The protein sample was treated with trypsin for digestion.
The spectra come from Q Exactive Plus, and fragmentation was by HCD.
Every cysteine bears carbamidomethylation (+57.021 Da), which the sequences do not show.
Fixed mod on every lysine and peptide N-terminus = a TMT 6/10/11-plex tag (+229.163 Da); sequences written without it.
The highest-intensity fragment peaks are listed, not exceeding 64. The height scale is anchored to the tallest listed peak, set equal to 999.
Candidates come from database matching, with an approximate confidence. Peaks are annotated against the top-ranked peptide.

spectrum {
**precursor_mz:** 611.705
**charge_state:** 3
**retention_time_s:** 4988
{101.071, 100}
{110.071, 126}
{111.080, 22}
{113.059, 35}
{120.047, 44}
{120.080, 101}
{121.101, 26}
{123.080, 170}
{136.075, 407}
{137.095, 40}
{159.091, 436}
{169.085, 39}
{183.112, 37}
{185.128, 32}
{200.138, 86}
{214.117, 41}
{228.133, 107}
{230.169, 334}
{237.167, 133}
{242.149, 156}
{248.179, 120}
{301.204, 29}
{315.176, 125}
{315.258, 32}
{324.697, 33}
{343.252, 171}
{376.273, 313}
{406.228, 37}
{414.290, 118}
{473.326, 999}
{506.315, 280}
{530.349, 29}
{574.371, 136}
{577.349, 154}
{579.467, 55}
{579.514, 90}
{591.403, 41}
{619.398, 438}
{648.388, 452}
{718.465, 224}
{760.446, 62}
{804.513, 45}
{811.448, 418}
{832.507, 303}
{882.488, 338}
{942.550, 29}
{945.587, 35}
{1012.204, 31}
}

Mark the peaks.
376.273 is y1 +K, 473.326 is y2 +P, 237.167 is y2++, 574.371 is y3 +T, 760.446 is y4 +W, 343.252 is b1 +L, 506.315 is b2 +Y, 619.398 is b3 +I, 718.465 is b4 +V, 832.507 is b5 +N, 945.587 is b6 +L, 315.258 is a1, 591.403 is a3, 804.513 is a5, 200.138 is int NL-CO, 214.117 is int VN, 228.133 is int NL, 242.149 is int LQ, 101.071 is immonium Q, 136.075 is immonium Y, 159.091 is immonium W, 230.169 is tag ion

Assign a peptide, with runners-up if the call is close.
LYIVNLQWTPK
P(correct): 0.99

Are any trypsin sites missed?
No missed sites.